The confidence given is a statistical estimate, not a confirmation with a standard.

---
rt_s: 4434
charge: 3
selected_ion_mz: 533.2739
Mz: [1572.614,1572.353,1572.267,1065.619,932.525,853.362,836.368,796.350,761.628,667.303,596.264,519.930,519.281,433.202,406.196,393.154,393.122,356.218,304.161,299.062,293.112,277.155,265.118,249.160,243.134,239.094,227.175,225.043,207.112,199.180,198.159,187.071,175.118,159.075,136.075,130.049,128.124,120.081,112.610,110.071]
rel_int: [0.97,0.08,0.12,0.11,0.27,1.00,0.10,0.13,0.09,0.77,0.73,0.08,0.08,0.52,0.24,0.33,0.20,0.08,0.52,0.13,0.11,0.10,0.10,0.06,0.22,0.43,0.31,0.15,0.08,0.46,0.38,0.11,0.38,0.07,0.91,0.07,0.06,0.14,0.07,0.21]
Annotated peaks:
853.362	y7
136.075	imm Y
667.303	y5
596.264	y4
304.161	y2
433.202	y3
199.180	a2
175.118	y1
227.175	b2
406.196	int. LEY
243.134	int. LE
796.350	y6
187.071	int. GE
293.112	int. EY
265.118	int. EY-CO
277.155	int. YL
519.281	int. LLEY
356.218	int. LLE
159.075	int. GE-CO
249.160	int. YL-CO
Leading candidate: LLLEYLGEAYEER
Probability: 99%
Theoretical neutral mass: 1596.8035 Da; Precursor mass error: -2.3 ppm; Matched intensity: 63%; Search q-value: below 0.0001; Observed mass: 1596.800 Da; Stretches of unproven order: L3-L6

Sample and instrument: The biological material was derived from Schistosoma mansoni. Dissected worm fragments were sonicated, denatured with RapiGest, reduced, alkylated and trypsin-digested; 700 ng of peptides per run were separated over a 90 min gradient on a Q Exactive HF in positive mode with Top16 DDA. Recorded for this sample: material: esophageal fragment of adult worm; time: adult, 45 days after mouse infection. The proteins had been digested by trypsin. MS instrument: Q Exactive HF.